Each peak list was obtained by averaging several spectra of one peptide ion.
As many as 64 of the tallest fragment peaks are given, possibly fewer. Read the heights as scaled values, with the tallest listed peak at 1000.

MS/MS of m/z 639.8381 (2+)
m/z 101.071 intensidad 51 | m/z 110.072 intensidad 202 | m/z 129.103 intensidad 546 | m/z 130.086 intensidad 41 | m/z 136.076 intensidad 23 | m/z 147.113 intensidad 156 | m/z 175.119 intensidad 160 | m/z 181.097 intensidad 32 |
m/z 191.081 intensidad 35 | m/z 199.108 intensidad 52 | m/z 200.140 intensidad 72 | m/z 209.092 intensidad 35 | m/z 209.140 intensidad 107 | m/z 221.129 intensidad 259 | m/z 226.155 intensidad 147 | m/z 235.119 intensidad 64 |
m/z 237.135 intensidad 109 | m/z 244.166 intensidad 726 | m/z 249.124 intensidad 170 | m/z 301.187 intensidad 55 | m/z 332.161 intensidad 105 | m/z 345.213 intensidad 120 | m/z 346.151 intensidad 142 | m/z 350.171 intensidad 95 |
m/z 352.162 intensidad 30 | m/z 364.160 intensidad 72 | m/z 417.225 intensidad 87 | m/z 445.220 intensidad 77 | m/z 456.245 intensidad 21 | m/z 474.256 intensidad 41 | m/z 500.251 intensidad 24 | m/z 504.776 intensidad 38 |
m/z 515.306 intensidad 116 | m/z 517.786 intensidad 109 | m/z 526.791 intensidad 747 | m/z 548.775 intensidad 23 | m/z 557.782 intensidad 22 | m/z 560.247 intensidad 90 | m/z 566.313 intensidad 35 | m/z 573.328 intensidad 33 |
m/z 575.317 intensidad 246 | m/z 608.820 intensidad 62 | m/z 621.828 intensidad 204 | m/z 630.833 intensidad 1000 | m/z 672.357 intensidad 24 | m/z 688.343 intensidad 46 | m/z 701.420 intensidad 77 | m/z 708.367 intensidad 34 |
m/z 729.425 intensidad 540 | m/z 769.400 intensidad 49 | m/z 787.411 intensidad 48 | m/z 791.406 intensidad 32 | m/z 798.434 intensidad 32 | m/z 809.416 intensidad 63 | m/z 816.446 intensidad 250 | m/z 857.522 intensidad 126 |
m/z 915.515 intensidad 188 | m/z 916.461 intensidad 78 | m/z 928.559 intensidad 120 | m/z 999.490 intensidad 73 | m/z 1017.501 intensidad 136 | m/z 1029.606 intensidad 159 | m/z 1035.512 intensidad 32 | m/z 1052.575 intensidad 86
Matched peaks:
110.072  immonium H
129.103  y1-H2O
130.086  y1-NH3
147.113  y1
199.108  a2
209.092  b2-H2O
209.140  internal-HV-CO
226.155  y2-H2O
235.119  internal-PH
237.135  internal-HV
244.166  y2
345.213  y3
346.151  b3-H2O
352.162  internal-HVD
364.160  b3
445.220  b4-H2O
456.245  y4-H2O
474.256  y4
517.786  y9-H2O 2+
526.791  y9 2+
557.782  b10-H2O 2+
560.247  b5-H2O
566.313  y10-H2O 2+
573.328  y5
575.317  y10 2+
630.833  parent-H2O 2+
688.343  b6-H2O
701.420  y6
787.411  b7-H2O
798.434  y7-H2O
816.446  y7
915.515  y8
916.461  b8-H2O
1017.501  b9-H2O
1035.512  b9
1052.575  y9
Proposed peptide: EPHVDKVETPK (prob. 0.99)
Elemental formula: C56H91N15O19; Bonds covered: 10 of 10

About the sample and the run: The material is from Escherichia coli. Fragmentation | HCD.